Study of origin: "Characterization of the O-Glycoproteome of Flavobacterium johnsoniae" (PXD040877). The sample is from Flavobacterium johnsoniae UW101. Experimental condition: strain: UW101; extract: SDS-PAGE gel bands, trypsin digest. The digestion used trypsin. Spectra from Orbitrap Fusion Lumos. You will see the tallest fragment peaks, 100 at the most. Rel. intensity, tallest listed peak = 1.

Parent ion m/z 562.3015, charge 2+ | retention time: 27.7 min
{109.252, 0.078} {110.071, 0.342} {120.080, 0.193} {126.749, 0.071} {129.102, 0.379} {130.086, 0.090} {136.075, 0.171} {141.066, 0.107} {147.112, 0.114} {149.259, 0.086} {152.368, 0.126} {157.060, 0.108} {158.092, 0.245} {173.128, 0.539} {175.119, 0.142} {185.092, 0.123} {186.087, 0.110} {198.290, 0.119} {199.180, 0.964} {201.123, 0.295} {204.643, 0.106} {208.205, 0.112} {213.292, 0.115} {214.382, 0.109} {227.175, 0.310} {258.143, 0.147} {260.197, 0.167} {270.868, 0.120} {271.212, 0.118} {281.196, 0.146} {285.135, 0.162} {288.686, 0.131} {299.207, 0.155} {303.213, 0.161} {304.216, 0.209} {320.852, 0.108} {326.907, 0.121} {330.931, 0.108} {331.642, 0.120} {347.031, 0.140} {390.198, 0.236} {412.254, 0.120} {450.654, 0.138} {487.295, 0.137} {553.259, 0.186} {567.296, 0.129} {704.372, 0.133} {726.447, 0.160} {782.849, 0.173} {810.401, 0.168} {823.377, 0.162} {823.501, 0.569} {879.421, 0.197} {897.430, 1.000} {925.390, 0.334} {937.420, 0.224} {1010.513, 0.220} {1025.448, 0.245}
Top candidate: ILSGTVYNEK [very strong, 99%]
PTMs: none; Monoisotopic mass: 1122.5921 Da; Explained intensity: 35%; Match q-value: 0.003; Source protein: SusC-like TonB-dependent receptor (Fjoh_4434, A5FBI5); Species: Flavobacterium johnsoniae; Observed mass: 1122.588 Da; Stretches of unproven order: G4-V6, N8-E9
Fragment assignments:
147.11,y1 +K
390.20,y3 +NE
553.26,y4 +Y
810.40,y7 +GTV
897.43,y8 +S
1010.51,y9 +L
227.18,b2 +IL
129.10,y1-18
130.09,y1-17
258.14,y2-18
879.42,y8-18
199.18,a2
136.08,Imm-Y